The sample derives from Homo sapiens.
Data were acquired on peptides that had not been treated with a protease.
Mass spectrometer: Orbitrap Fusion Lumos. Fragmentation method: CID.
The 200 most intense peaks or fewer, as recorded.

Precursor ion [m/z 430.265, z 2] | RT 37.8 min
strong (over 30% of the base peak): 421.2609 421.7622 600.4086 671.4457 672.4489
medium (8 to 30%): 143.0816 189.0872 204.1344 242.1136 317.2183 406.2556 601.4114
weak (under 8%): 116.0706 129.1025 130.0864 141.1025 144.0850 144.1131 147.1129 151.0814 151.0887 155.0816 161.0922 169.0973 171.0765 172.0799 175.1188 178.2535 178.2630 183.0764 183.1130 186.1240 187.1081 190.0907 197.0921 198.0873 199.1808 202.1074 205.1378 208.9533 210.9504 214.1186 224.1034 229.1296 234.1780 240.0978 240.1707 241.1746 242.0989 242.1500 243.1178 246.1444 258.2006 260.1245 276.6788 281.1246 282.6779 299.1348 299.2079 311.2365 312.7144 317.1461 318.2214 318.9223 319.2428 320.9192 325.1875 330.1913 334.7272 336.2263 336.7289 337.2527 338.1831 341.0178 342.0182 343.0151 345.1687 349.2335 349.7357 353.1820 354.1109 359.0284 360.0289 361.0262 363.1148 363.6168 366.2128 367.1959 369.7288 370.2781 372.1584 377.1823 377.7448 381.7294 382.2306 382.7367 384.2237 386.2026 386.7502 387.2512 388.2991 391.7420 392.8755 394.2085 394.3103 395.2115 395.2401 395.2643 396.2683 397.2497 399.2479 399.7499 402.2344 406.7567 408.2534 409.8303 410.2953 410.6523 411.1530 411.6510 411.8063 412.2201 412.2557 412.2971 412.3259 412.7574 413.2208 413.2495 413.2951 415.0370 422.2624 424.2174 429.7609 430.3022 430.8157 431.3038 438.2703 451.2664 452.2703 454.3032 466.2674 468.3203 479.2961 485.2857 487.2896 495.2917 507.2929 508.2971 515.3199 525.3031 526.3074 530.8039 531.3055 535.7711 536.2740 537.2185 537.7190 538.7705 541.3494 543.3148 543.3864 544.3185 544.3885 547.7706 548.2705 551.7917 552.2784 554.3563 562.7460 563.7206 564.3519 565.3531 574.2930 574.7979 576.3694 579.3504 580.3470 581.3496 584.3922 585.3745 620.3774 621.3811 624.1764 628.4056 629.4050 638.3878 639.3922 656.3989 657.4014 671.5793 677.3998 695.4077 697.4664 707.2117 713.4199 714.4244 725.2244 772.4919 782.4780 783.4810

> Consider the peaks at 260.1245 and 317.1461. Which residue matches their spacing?
The peaks are 57.0216 apart, matching glycine (G) with residue mass 57.0215.

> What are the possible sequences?
#1 STAGLIIGK (almost certain)

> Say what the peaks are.
y1-H2O 129.1025
y1-NH3 130.0864
y1 147.1129
a2 161.0922
b2-H2O 171.0765
b2-H2O M+1 172.0799
y2-H2O 186.1240
y2-NH3 187.1081
b2 189.0872
b2 M+1 190.0907
y2 204.1344
y2 M+1 205.1378
b3-H2O 242.1136
int AGL 242.1500
b3-H2O M+1 243.1178
b3 260.1245
b4-H2O 299.1348
y3-H2O 299.2079
b4 317.1461
y3 317.2183
y3 M+1 318.2214
y7²⁺ 336.2263
y7²⁺ M+1 336.7289
y8-H2O²⁺ 377.7448
y8²⁺ 386.7502
y8²⁺ M+1 387.2512
b5-H2O 412.2201
p-H2O²⁺ 421.2609
a6 515.3199
b6-H2O 525.3031
b6-H2O M+1 526.3074
b6 543.3148
y5 543.3864
b6 M+1 544.3185
y5 M+1 544.3885
y6 600.4086
y6 M+1 601.4114
a7 628.4056
a7 M+1 629.4050
b7-H2O 638.3878
b7-H2O M+1 639.3922
b7 656.3989
b7 M+1 657.4014
y7 671.4457
y7 M+1 672.4489
b8-H2O 695.4077
b8 713.4199
b8 M+1 714.4244
y8 772.4919

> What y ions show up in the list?
y1, y2, y3, y5, y6, y7 and y8.

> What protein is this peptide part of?
RNA-binding protein Nova-1 (NOVA1, P51513), residues 181 to 189; number of other genes with the same peptide: 1.

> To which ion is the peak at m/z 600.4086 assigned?
m/z 600.4086 is identified as y6, representing the last 6 residues (GLIIGK), charge 1+.